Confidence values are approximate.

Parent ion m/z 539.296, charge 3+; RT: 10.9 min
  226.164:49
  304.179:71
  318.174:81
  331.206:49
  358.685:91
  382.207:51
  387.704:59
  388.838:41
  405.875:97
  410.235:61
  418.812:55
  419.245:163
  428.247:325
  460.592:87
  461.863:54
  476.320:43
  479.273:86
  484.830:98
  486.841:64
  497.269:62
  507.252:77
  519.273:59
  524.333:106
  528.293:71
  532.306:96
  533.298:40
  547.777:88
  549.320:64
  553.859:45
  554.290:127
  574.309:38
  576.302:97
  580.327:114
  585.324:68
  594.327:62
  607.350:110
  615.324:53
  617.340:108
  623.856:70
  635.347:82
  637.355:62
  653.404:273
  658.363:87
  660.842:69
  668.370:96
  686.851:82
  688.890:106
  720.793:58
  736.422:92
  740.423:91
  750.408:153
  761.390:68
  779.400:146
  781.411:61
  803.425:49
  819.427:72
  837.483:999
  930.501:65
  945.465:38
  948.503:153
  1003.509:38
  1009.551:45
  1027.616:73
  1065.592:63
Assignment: GSPKPSPQPSPKPSPK [very likely]
Modified residues: none
From protein: Leiomodin-1 (LMOD1, P29536)
Residues: 507-522
Protein's organism: Homo sapiens
Neutral mass: 1614.866 Da
Residues the ladder does not order: G1-S2, P3-S6, P7-Q8, P11-K12, P13-S14, P15-K16
Labelled peaks:
- 428.247: y4
- 653.404: y6 +PK
- 740.423: y7 +S
- 837.483: y8 +P
- 419.245: y8^2+
- 736.422: y14^2+
- 554.290: b6
- 779.400: b8 +PQ
- 686.851: b14^2+
- 410.235: y4-H2O
- 948.503: y9-NH3
- 615.324: y12-NH3^2+
- 761.390: b8-H2O
- 945.465: b10-H2O
- 533.298: precursor-H2O^3+
- 507.252: int. PSPQP
- 635.347: int. PKPSPQ

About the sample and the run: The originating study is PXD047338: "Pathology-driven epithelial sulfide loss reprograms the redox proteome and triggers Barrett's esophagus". Species of origin: Homo sapiens. Biopsies lysed in HEN buffer with NBF-Cl; persulfidated proteins enriched (dimedone-based switch) or total proteome after methanol/chloroform precipitation; trypsin digestion, HLB desalting; nanoLC C18 gradient, timsTOF Pro 2 PASEF DDA; PEAKS Online. Experimental condition: material: esophageal biopsy. The peptides come from proteins digested with trypsin. Tandem mass spectra were obtained on timsTOF Pro 2.